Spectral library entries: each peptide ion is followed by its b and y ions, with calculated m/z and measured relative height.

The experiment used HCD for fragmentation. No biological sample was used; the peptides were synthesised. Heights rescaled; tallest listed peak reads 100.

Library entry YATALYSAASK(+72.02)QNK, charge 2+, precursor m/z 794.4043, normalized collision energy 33
147.113 | 5 y1
235.108 | 30 b2
261.156 | 10 y2
336.155 | 26 b3
389.214 | 13 y3
407.193 | 14 b4
520.277 | 8 b5
589.330 | 16 y4
676.362 | 33 y5
677.354 | 6 y12²⁺
683.340 | 2 b6
747.400 | 33 y6
818.437 | 30 y7
841.409 | 1 b8
905.469 | 84 y8
1068.532 | 100 y9
1181.616 | 36 y10
1252.653 | 15 y11
1353.701 | 11 y12
1424.738 | 2 y13

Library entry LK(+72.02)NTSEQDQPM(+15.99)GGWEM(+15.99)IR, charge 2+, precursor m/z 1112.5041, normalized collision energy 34
175.119 | 57 y1
288.203 | 18 y2
314.207 | 100 b2
428.250 | 41 b3
529.298 | 28 b4
564.281 | 22 y4
864.403 | 24 y7
1108.491 | 43 y9

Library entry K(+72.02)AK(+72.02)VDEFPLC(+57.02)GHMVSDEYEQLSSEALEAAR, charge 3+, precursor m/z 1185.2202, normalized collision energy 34
175.119 | 25 y1
246.156 | 4 y2
272.160 | 29 b2
317.193 | 16 y3
446.236 | 10 y4
472.277 | 100 b3
559.320 | 4 y5
571.345 | 9 b4
630.357 | 13 y6
759.400 | 9 y7
846.432 | 21 y8
933.464 | 39 y9
1046.548 | 14 y10
1174.606 | 16 y11
1303.649 | 14 y12
1466.712 | 12 y13
1595.755 | 14 y14
1710.782 | 8 y15
1797.814 | 16 y16

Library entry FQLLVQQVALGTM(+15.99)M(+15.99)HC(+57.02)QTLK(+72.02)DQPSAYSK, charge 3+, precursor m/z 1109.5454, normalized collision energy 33
147.113 | 11 y1
234.145 | 13 y2
276.134 | 100 b2
389.218 | 80 b3
397.208 | 18 y3
468.245 | 10 y4
502.302 | 12 b4
652.330 | 53 y6
895.416 | 17 y8
1095.532 | 20 y9
1590.280 | 10 y27²⁺

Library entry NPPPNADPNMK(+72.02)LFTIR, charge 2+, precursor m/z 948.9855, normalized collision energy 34
175.119 | 10 y1
212.103 | 12 b2
288.203 | 2 y2
309.156 | 12 b3
389.251 | 4 y3
406.208 | 2 b4
536.319 | 4 y4
596.331 | 2 y9²⁺
649.403 | 4 y5
794.911 | 6 y13²⁺
843.438 | 35 y14²⁺
849.519 | 4 y6
891.964 | 5 y15²⁺
980.560 | 3 y7
1094.603 | 3 y8
1191.655 | 100 y9
1306.682 | 9 y10
1377.719 | 8 y11
1491.762 | 5 y12
1588.815 | 22 y13
1685.868 | 18 y14

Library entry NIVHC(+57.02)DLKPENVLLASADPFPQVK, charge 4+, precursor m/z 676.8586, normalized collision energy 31
147.113 | 40 y1
228.134 | 41 b2
236.150 | 1 y4²⁺
309.684 | 2 y5²⁺
327.203 | 26 b3
358.211 | 44 y6²⁺
374.240 | 12 y3
415.724 | 14 y7²⁺
464.262 | 9 b4
471.293 | 100 y4
539.279 | 5 b9²⁺
549.296 | 9 b14³⁺
572.975 | 7 b15³⁺
601.986 | 3 b16³⁺
603.800 | 3 b10²⁺
618.361 | 6 y5
624.292 | 5 b5
660.822 | 22 b11²⁺
696.358 | 10 b19³⁺
710.356 | 57 b12²⁺
715.414 | 87 y6
739.319 | 11 b6
766.898 | 63 b13²⁺
814.438 | 5 y15²⁺
823.440 | 20 b14²⁺
826.433 | 1 y22³⁺
830.441 | 24 y7
852.403 | 20 b7
858.959 | 2 b15²⁺
901.478 | 11 y8
902.475 | 10 b16²⁺
980.498 | 10 b8
988.510 | 16 y9
995.507 | 13 b18²⁺
1059.547 | 5 y10
1077.551 | 1 b9
1172.631 | 5 y11
1206.594 | 2 b10
1230.123 | 4 b22²⁺
1279.657 | 2 b23²⁺

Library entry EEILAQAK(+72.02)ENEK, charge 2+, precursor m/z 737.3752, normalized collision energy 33
147.113 | 18 y1
259.092 | 100 b2
276.155 | 8 y2
372.177 | 31 b3
390.198 | 22 y3
519.241 | 16 y4
719.357 | 25 y5
790.394 | 41 y6

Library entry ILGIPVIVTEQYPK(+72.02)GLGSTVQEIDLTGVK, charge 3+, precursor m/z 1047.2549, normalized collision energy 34
147.113 | 14 y1
227.175 | 48 b2
246.181 | 5 y2
284.197 | 100 b3
303.203 | 20 y3
397.281 | 16 b4
404.250 | 25 y4
517.334 | 20 y5
593.402 | 20 b6
632.361 | 28 y6
706.486 | 6 b7
745.445 | 24 y7
805.555 | 5 b8
874.488 | 19 y8
907.499 | 24 y17²⁺
1002.547 | 32 y9
1101.615 | 24 y10
1202.663 | 19 y11
1289.695 | 16 y12
1326.767 | 6 b12
1346.716 | 51 y13
1459.800 | 8 y14
1516.822 | 33 y15
1813.991 | 21 y17

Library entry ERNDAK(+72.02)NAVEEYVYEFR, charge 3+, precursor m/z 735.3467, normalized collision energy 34
175.119 | 100 y1
226.119 | 16 y3²⁺
322.187 | 34 y2
450.712 | 14 b7²⁺
486.231 | 69 b8²⁺
515.221 | 15 b4
586.258 | 15 b5
614.293 | 33 y4
713.362 | 36 y5
786.374 | 40 b6
876.425 | 44 y6
900.417 | 19 b7
971.454 | 70 b8
1005.468 | 47 y7
1070.522 | 19 b9
1134.510 | 79 y8
1233.579 | 26 y9

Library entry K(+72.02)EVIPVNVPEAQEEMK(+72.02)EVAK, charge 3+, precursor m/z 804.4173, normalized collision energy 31
147.113 | 45 y1
159.113 | 4 y3²⁺
215.121 | 35 b3²⁺
218.150 | 26 y2
317.218 | 9 y3
330.166 | 44 b2
426.745 | 3 b7²⁺
429.234 | 100 b3
446.261 | 40 y4
453.734 | 8 y7²⁺
476.279 | 9 b8²⁺
518.255 | 21 y8²⁺
542.318 | 62 b4
582.284 | 7 y9²⁺
639.371 | 2 b5
646.377 | 33 y5
730.851 | 66 y12²⁺
738.440 | 14 b6
753.396 | 6 b13²⁺
852.483 | 41 b7
906.460 | 10 y7
951.551 | 28 b8
1035.503 | 31 y8
1097.551 | 5 b18²⁺
1163.561 | 7 y9
1234.598 | 18 y10
1363.641 | 8 y11
1460.694 | 19 y12

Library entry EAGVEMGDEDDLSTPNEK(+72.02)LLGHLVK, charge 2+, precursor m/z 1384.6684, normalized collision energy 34
258.108 | 17 b3
357.177 | 28 b4
359.265 | 19 y3
553.346 | 29 y5
779.514 | 38 y7
1319.768 | 100 y11
1507.848 | 49 y13

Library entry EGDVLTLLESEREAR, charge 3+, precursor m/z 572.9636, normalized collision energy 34
175.119 | 20 y1
187.071 | 3 b2
246.156 | 21 y2
266.154 | 4 y4²⁺
302.098 | 9 b3
374.191 | 8 y6²⁺
375.199 | 1 y3
438.712 | 4 y7²⁺
495.254 | 20 y8²⁺
551.796 | 27 y9²⁺
602.320 | 100 y10²⁺
658.862 | 85 y11²⁺
708.396 | 16 y12²⁺
747.374 | 2 y6
765.910 | 9 y13²⁺
794.420 | 9 y14²⁺
876.417 | 2 y7
1186.584 | 3 b11